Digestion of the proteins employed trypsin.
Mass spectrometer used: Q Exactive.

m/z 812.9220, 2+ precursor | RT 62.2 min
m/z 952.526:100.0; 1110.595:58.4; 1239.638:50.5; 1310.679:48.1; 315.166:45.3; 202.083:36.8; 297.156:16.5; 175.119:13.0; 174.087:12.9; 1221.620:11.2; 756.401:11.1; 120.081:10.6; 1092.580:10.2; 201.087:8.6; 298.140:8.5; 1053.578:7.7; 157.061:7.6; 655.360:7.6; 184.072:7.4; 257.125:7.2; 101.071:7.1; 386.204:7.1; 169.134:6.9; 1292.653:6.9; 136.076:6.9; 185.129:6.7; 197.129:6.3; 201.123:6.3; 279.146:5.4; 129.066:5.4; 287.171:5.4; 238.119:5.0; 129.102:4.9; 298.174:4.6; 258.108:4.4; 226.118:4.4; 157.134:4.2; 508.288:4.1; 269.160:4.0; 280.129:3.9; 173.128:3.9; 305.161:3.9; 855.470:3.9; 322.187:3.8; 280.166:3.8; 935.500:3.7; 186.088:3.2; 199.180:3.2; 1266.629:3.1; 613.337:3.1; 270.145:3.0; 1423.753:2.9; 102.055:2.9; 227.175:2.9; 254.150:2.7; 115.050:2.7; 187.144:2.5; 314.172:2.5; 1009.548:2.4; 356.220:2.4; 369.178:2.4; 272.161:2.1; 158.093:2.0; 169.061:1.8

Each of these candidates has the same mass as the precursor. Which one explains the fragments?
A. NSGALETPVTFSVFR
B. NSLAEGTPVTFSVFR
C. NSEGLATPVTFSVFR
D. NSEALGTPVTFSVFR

B - NSLAEGTPVTFSVFR.

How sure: 0.99
Ions assigned: immonium E at 102.055; immonium F at 120.081; LA-CO internal at 157.134; y1-NH3 at 158.093; PV-CO internal at 169.134; SL-CO internal at 173.128; a2 at 174.087; y1 at 175.119; b2-H2O at 184.072; LA internal at 185.129; PV internal at 197.129; AE internal at 201.087; SL internal at 201.123; b2 at 202.083; SLA-H2O internal at 254.150; AEG internal at 258.108; SLA internal at 272.161; TPV-H2O internal at 280.166; a3 at 287.171; b3-H2O at 297.156; b3-NH3 at 298.140; TPV internal at 298.174; y2-NH3 at 305.161; LAE internal at 314.172; b3 at 315.166; y2 at 322.187; b4-NH3 at 369.178; b4 at 386.204; y4 at 508.288; y5 at 655.360; y6 at 756.401; y7 at 855.470; y8-NH3 at 935.500; y8 at 952.526; y9 at 1053.578; y10-H2O at 1092.580; y10 at 1110.595; y11-H2O at 1221.620; y11 at 1239.638; y12-H2O at 1292.653; y12 at 1310.679; y13 at 1423.753